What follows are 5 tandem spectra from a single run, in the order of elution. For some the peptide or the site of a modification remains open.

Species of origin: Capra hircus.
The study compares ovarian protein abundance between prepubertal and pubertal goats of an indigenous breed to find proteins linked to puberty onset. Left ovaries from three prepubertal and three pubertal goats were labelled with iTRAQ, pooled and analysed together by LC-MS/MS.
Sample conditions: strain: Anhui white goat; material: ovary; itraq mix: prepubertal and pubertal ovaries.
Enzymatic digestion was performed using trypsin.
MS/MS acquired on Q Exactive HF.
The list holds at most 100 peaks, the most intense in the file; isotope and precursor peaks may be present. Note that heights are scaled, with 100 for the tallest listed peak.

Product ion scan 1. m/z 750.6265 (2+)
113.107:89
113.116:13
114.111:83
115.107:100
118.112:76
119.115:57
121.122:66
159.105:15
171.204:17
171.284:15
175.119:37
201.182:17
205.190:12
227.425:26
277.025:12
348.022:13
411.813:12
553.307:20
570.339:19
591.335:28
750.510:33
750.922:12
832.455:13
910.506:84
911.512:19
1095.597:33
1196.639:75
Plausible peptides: unknown

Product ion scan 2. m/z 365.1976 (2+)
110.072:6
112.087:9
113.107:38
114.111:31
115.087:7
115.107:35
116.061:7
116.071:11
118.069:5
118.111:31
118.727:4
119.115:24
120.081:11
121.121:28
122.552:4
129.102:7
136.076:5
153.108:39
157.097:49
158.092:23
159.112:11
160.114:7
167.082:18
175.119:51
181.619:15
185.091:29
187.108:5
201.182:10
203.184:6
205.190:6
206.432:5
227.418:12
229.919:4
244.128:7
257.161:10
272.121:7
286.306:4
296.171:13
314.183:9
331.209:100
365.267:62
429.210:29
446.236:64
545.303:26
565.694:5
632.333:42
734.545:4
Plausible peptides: unknown

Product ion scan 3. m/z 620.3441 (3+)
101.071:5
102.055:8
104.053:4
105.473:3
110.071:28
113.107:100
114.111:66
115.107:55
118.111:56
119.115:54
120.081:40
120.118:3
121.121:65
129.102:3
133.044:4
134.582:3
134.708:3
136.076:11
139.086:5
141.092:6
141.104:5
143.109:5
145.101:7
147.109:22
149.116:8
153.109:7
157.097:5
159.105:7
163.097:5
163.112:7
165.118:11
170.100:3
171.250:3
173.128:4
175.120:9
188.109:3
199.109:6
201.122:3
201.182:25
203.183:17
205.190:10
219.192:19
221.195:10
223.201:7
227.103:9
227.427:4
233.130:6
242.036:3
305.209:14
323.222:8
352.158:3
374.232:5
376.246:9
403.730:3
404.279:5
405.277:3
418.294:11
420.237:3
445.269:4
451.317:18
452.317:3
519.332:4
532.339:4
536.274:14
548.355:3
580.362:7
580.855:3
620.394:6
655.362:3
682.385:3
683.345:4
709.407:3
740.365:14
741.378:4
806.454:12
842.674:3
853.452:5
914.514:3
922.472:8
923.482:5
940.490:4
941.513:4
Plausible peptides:
1) [+304.2054]-AC[+57.0215]FGISLPEEK[+304.2054] | 99%
Mass error: -0.8 ppm; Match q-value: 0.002; From protein: Succinate dehydrogenase assembly factor 3 (SDHAF3, A0A452DY33); Position in protein: 79-89; Species: Capra hircus
Ion assignments: 102.06 (imm(E)), 113.11 (reporter), 114.11 (reporter), 115.11 (reporter), 118.11 (reporter), 119.12 (reporter), 120.12 (reporter), 121.12 (reporter), 133.04 (imm(C(cam))), 305.21 (cleaved tag), 376.25 (b1), 403.73 (y4^2+), 451.32 (y1), 452.32 (y1 M+1), 536.27 (b2), 580.36 (y2), 655.36 (a3), 683.35 (b3), 709.41 (y3), 740.37 (b4), 806.45 (y4), 853.45 (b5), 922.47 (b6-H2O), 923.48 (b6-H2O M+1), 940.49 (b6)

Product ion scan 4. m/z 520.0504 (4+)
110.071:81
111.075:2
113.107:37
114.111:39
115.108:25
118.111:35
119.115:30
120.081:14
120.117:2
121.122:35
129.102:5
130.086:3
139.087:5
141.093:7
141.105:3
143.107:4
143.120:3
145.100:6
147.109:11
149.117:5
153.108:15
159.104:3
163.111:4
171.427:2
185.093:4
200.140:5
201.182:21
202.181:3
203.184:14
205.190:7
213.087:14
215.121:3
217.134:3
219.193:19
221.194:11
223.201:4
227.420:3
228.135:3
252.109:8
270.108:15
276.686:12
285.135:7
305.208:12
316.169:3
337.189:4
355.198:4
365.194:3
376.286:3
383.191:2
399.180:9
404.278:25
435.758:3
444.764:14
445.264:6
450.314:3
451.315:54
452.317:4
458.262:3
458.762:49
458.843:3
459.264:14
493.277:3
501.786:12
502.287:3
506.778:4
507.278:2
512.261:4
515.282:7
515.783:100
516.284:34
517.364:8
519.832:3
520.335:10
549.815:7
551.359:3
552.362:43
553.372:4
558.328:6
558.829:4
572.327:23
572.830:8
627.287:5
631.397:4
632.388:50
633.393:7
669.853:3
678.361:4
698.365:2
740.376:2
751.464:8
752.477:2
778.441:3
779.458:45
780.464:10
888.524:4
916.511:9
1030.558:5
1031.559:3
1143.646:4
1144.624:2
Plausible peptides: none found

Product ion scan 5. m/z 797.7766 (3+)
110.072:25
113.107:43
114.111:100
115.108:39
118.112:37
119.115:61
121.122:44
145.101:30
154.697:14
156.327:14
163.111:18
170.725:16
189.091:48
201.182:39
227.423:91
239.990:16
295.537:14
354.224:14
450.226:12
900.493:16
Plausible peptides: unidentified